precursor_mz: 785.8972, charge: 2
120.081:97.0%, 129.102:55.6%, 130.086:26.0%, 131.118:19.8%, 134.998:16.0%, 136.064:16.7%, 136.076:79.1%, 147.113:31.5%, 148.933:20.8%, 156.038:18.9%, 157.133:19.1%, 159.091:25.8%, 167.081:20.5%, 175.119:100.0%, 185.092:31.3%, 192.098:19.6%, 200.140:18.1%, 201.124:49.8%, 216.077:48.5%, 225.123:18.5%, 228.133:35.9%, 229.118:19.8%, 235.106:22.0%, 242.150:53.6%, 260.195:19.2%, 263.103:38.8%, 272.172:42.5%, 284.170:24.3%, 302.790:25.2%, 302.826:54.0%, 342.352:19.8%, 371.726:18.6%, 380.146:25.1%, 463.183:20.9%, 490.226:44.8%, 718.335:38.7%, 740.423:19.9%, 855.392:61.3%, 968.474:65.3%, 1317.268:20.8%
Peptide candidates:
- FDLNIIHVEAEDR (99%)
Mods: none | Formula: C69H107N19O23 | Theoretical neutral mass: 1569.7787 Da | Bonds covered: 6 of 12 | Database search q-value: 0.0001 | From protein: GMP synthase [glutamine-hydrolyzing] (guaA, B4EY59) | Taxon: Proteus mirabilis | Precursor neutral mass: 1569.780 Da
Peak labels: 120.081 [imm. F] | 175.119 [y1] | 235.106 [a2] | 263.103 [b2] | 490.226 [b4] | 718.335 [y6] | 855.392 [y7] | 968.474 [y8]

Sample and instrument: Organisms in this study: Candida albicans and Proteus mirabilis HI4320. Recorded for this sample: strain: HI4320; medium: KBM cell culture medium; treatment: none (unconditioned medium); time: 5 h. Proteolysis was carried out with trypsin. The mass spectrometer used for acquisition was Q Exactive HF.